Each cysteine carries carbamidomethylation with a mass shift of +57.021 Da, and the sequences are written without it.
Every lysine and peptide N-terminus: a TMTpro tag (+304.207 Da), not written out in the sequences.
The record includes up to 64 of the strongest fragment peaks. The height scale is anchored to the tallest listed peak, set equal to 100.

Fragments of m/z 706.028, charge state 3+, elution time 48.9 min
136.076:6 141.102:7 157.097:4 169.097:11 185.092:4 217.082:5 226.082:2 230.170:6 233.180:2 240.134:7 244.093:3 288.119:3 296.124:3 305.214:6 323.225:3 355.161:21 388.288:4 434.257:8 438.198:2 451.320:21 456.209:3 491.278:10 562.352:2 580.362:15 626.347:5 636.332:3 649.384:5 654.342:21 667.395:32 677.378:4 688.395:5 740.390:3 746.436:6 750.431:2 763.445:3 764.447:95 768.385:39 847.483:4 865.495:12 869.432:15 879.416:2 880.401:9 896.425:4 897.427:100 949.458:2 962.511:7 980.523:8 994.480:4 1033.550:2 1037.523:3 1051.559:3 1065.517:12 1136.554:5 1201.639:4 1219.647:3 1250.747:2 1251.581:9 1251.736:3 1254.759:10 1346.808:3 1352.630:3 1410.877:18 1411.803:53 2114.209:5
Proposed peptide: EGYNEPAADTPSEK [99%]
Modified residues: only the fixed ones
Elemental formula: C79[13C]14H144N18[15N]4O33
Calculated mass: 2115.0617 Da
Matched intensity: 81%
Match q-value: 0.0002
Protein: E3 ubiquitin-protein ligase (Ubr3, D4A7F0)
Position in protein: 220-233
Taxon: Rattus norvegicus
Precursor neutral mass: 2115.062 Da
Stretches of unproven order: none
Assignments: imm. Y 136.076 | internal PA-CO 141.102 | internal PS-CO 157.097 | internal PA 169.097 | internal PS 185.092 | internal DT 217.082 | internal NE-H2O 226.082 | internal PAA 240.134 | internal NE 244.093 | internal ADT 288.119 | tag ion 305.214 | internal PAAD 355.161 | b(1) 434.257 | y(1) 451.320 | internal PAADT 456.209 | b(2) 491.278 | y(2)-H2O 562.352 | y(2) 580.362 | a(3) 626.347 | b(3)-H2O 636.332 | y(3)-H2O 649.384 | b(3) 654.342 | y(3) 667.395 | a(4) 740.390 | y(4)-H2O 746.436 | y(4) 764.447 | b(4) 768.385 | y(5)-H2O 847.483 | y(5) 865.495 | a(5) 869.432 | b(5)-H2O 879.416 | b(5)-NH3 880.401 | b(5) 897.427 | y(6)-H2O 962.511 | y(6) 980.523 | b(6) 994.480 | y(7)-H2O 1033.550 | a(7) 1037.523 | y(7) 1051.559 | b(7) 1065.517 | b(8) 1136.554 | y(9)-H2O 1201.639 | y(9) 1219.647 | b(9) 1251.581 | b(10) 1352.630

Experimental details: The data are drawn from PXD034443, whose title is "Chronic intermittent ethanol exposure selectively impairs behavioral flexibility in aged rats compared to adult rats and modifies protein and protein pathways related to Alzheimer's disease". Source species: Rattus norvegicus. Sample conditions: material: hippocampus; time: young adult (8 weeks old at start); tmt mix: ethanol gavage and water gavage rats; fraction: 8. Proteins were digested with trypsin. The experiment used Q Exactive HF as its mass spectrometer.